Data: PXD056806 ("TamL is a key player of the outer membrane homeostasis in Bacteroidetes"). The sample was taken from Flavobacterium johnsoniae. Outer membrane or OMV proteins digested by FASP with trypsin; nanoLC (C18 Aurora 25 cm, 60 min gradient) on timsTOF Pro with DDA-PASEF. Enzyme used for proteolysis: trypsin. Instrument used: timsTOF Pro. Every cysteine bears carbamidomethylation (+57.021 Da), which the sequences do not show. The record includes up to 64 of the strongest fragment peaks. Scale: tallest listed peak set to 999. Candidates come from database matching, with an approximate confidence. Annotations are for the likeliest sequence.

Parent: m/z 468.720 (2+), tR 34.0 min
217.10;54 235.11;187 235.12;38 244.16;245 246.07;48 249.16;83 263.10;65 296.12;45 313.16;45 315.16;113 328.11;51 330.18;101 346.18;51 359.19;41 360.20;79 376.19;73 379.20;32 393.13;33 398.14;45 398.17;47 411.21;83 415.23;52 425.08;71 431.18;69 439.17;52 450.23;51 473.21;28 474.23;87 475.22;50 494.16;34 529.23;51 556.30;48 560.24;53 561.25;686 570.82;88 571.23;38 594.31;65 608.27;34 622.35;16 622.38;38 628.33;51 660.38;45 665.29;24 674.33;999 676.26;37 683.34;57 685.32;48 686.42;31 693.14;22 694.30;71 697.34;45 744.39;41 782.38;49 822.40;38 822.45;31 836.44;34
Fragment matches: 235.11: a2, 244.16: y2, 263.10: b2, 359.19: y3, 376.19: b3, 411.21: y7++, 431.18: internal LSDD, 474.23: y4, 560.24: b5-H2O, 561.25: y5, 674.33: y6
Candidate: DFLSDDPK
Estimated confidence: confident
Backbone bonds with an ion: 6 of 7; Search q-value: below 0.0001